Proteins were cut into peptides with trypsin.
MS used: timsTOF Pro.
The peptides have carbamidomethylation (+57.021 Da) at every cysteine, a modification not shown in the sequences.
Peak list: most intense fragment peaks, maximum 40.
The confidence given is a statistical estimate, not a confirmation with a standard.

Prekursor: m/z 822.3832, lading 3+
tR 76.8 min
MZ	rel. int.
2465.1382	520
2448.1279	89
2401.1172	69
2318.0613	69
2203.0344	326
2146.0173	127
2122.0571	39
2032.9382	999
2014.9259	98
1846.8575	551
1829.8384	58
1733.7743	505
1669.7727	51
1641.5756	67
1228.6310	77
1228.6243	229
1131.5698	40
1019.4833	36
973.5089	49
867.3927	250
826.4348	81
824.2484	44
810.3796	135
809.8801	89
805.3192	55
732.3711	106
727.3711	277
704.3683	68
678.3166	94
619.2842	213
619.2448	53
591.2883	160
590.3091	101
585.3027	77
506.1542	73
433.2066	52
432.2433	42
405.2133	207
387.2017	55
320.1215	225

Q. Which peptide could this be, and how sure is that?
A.
1. FDGLWIDM[Oxidation]NEPASFVHGTVGEK, 98%

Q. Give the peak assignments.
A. y18 2032.9382, y17 1846.8575, parent 2465.1382, y16 1733.7743, y20 2203.0344, y7 727.3711, y16++ 867.3927, b3 320.1215, b5 619.2842, y8-NH3++ 405.2133, a5 591.2883, y15++ isotope 810.3796, y19 2146.0173, b6 732.3711, y6 590.3091, y18-H2O 2014.9259, y15++ 809.8801, y8 826.4348, y12 1228.6310, DM[Oxidation]NE internal 506.1542, y21 2318.0613, y17-NH3 1829.8384, b4 433.2066, y16-CH4SO 1669.7727, y9 973.5089, y4 432.2433, y11 1131.5698

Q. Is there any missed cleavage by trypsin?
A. There are none.